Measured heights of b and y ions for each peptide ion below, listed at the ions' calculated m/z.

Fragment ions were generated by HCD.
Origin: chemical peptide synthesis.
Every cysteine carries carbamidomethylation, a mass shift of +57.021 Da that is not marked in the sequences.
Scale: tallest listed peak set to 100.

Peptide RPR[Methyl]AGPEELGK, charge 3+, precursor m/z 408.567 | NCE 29
147.113 17 y1
204.134 21 y2
212.643 1 b3(2+)
254.161 3 b2
276.672 2 b5(2+)
317.218 11 y3
389.720 25 b7(2+)
454.241 100 b8(2+)
510.783 22 b9(2+)
534.296 9 y10(2+)
539.294 48 b10(2+)

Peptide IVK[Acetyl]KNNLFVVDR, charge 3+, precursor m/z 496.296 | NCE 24
175.119 9 y1
213.160 19 b2
244.645 4 y4(2+)
290.146 2 y2
318.179 7 y5(2+)
370.227 6 b6(2+)
383.265 3 b3
389.214 25 y3
426.769 24 b7(2+)
488.283 62 y4
500.303 9 b8(2+)
549.837 2 b9(2+)
552.812 13 y9(2+)
635.351 91 y5
637.864 100 y10(2+)
687.399 42 y11(2+)
739.446 13 b6
852.530 10 b7
976.521 2 y8

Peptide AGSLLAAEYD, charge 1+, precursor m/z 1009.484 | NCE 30
134.045 18 y1
216.098 35 b3
297.108 63 y2
329.182 100 b4
426.151 15 y3
442.266 76 b5
513.303 77 b6
584.340 58 b7
713.383 32 b8

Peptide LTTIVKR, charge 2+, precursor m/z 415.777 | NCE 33
175.119 29 y1
215.139 23 b2
258.187 2 y4(2+)
303.214 5 y2
308.711 10 y5(2+)
316.187 4 b3
402.282 27 y3
515.366 22 y4
616.414 100 y5

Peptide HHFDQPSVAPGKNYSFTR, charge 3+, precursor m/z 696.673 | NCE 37
175.119 22 y1
269.114 3 b4(2+)
275.125 45 b2
276.167 5 y2
333.143 17 b5(2+)
381.670 5 b6(2+)
422.194 5 b3
423.235 4 y3
425.186 8 b7(2+)
458.238 5 y7(2+)
486.749 7 y8(2+)
510.267 13 y4
535.275 36 y9(2+)
537.220 16 b4
570.793 6 y10(2+)
665.279 58 b5
673.330 17 y5
712.370 4 y13(2+)
787.373 43 y6
849.364 11 b7
915.468 9 y7
948.432 9 b8
972.490 31 y8
1019.469 7 b9
1069.542 100 y9
1140.580 28 y10
1239.648 7 y11
1326.680 5 y12
1423.733 11 y13

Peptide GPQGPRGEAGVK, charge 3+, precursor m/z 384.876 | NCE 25
147.113 17 y1
155.081 17 b2
246.181 2 y2
283.140 3 b3
303.203 2 y3
340.162 2 b4
374.240 4 y4
407.233 13 y8(2+)
435.743 100 y9(2+)
454.223 2 b10(2+)
499.773 81 y10(2+)
548.299 6 y11(2+)
560.304 2 y6
850.417 2 b9
907.438 5 b10

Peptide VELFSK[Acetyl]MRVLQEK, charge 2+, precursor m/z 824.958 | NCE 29
147.113 21 y1
229.118 86 b2
276.155 24 y2
342.202 46 b3
404.214 17 y3
489.271 3 b4
517.298 17 y4
566.813 3 b9(2+)
580.826 12 y9(2+)
616.366 4 y5
654.361 44 y10(2+)
687.384 7 b11(2+)
710.903 100 y11(2+)
751.905 7 b12(2+)
772.468 14 y6
775.424 28 y12(2+)
903.508 27 y7
1033.550 13 b8
1073.614 20 y8
1132.618 16 b9
1160.646 59 y9
1245.702 40 b10
1307.714 42 y10
1373.761 31 b11
1420.798 23 y11
1502.804 19 b12

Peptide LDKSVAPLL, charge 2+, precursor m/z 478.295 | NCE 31
132.102 54 y1
229.118 6 b2
245.186 20 y2
307.679 2 b6(2+)
342.239 19 y3
356.205 20 b7(2+)
357.213 6 b3
413.276 6 y4
444.245 6 b4
543.314 6 b5
614.351 100 b6
711.404 17 b7
727.471 7 y7
824.488 21 b8
842.498 5 y8

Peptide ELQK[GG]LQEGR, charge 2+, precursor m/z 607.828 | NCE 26
175.119 10 y1
232.140 48 y2
243.134 11 b2
361.183 53 y3
371.193 13 b3
422.735 8 y6(2+)
486.765 56 y7(2+)
489.242 86 y4
543.307 13 y8(2+)
602.326 100 y5
613.330 12 b4
726.414 11 b5
844.464 87 y6
854.473 6 b6
972.522 41 y7
983.516 6 b7

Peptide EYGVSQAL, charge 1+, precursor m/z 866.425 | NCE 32
132.102 24 y1
203.139 17 y2
293.113 37 b2
331.198 14 y3
350.135 100 b3
418.230 22 y4
449.203 25 b4
536.235 7 b5
664.294 5 b6
735.331 10 b7